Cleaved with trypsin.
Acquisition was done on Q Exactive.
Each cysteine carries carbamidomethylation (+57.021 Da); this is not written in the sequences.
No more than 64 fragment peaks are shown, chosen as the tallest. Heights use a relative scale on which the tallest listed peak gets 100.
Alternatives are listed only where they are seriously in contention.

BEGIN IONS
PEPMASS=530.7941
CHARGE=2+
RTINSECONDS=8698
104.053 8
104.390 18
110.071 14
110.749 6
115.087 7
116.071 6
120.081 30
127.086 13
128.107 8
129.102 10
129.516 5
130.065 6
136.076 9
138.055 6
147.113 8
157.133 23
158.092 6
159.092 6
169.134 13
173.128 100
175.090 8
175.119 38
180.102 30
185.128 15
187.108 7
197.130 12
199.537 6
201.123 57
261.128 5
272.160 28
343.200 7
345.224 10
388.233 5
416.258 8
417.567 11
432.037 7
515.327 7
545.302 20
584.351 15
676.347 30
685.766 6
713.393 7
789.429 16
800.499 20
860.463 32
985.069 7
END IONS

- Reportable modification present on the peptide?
  No reportable modification.

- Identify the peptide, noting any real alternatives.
  1) SIALMAEGLR (almost certain)

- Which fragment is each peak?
  104.053 -> imm(M) | 157.133 -> int IA-CO | 158.092 -> y1-NH3 | 173.128 -> a2 | 175.119 -> y1 | 185.128 -> int IA | 201.123 -> b2 | 272.160 -> b3 | 345.224 -> y3 | 545.302 -> y5 | 676.347 -> y6 | 789.429 -> y7 | 860.463 -> y8

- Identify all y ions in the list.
  y1, y3, y5, y6, y7 and y8.

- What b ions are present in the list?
  b2 and b3.

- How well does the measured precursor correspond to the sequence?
  Using the theoretical m/z of 530.7946, one obtains an error of -1.0 ppm.